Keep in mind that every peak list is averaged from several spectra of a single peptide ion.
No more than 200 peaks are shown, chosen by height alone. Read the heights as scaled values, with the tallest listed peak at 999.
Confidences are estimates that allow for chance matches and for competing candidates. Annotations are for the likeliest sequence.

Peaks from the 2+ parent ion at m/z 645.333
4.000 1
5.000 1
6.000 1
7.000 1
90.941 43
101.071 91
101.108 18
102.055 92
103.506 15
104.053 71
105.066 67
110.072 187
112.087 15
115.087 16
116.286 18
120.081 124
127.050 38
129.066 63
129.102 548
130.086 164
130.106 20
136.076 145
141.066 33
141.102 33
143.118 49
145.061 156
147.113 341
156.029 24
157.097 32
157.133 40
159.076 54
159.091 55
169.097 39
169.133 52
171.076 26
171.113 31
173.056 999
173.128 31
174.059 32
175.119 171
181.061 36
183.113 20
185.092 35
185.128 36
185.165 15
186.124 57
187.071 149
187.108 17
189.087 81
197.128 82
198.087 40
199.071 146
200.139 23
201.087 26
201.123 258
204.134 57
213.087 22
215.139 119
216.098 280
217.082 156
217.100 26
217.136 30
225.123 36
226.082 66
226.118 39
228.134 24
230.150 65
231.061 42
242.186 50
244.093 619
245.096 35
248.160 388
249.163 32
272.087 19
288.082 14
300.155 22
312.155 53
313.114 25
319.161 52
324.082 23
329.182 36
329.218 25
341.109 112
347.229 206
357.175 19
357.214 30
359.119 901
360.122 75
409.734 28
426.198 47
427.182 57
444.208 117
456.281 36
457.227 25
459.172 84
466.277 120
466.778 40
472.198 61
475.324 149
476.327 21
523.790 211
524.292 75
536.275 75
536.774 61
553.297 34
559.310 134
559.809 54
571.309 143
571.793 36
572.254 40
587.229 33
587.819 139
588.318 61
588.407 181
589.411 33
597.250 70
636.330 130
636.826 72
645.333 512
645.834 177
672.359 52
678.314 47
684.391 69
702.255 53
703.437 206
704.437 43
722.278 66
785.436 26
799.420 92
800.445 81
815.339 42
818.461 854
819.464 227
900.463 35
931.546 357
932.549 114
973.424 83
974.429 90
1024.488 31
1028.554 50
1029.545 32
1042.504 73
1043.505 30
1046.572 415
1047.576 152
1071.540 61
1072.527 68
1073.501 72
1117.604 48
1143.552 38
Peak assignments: 147.113 y1 +K, 248.160 y2 +T, 347.229 y3 +V, 475.324 y4 +K, 588.407 y5 +L, 703.437 y6 +D, 818.461 y7 +D, 409.734 y7^2+, 931.546 y8 +I, 466.277 y8^2+, 1046.572 y9 +D, 523.790 y9^2+, 1117.604 y10 +A, 559.310 y10^2+, 587.819 y11^2+ +G, 173.056 b2 +DG, 244.093 b3 +A, 359.119 b4 +D, 472.198 b5 +I, 587.229 b6 +D, 702.255 b7 +D, 815.339 b8 +L, 1042.504 b10 +KV, 1143.552 b11 +T, 129.102 y1-H2O, 130.086 y1-NH3, 230.150 y2-H2O, 329.218 y3-H2O, 800.445 y7-H2O, 1028.554 y9-H2O, 226.082 b3-H2O, 341.109 b4-H2O, 1024.488 b10-H2O, 145.061 a2, 216.098 a3, 444.208 a5, 636.330 parent-H2O^2+, 645.333 parent^2+, 101.071 internal GA-CO, 129.066 internal GA, 159.076 internal AD-CO, 173.128 internal VT-CO, 183.113 internal VT-H2O, 187.071 internal AD, 201.123 internal VT, 231.061 internal DD, 242.186 internal LK, 300.155 internal ADI, 357.175 internal GADI, 357.214 internal DLK, 456.281 internal DLKV, 457.227 internal IDDL, 459.172 internal DIDD, 101.108 K immonium, 130.106 y1-H2O isotope, 174.059 b2 isotope, 217.100 a3 isotope, 245.096 b3 isotope, 249.163 y2 isotope, 360.122 b4 isotope, 466.778 y8^2+ isotope, 476.327 y4 isotope, 524.292 y9^2+ isotope, 559.809 y10^2+ isotope, 588.318 y11^2+ isotope, 589.411 y5 isotope, 636.826 parent-H2O^2+ isotope, 645.834 parent^2+ isotope, 704.437 y6 isotope, 819.464 y7 isotope, 932.549 y8 isotope, 1029.545 y9-H2O isotope, 1043.505 b10 isotope, 1047.576 y9 isotope
Sequence: DGADIDDLKVTK
Confidence: 99%
PTMs: none | Monoisotopic mass: 1288.6511 Da

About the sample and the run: Taxon: Escherichia coli. Note that fragmentation was by HCD.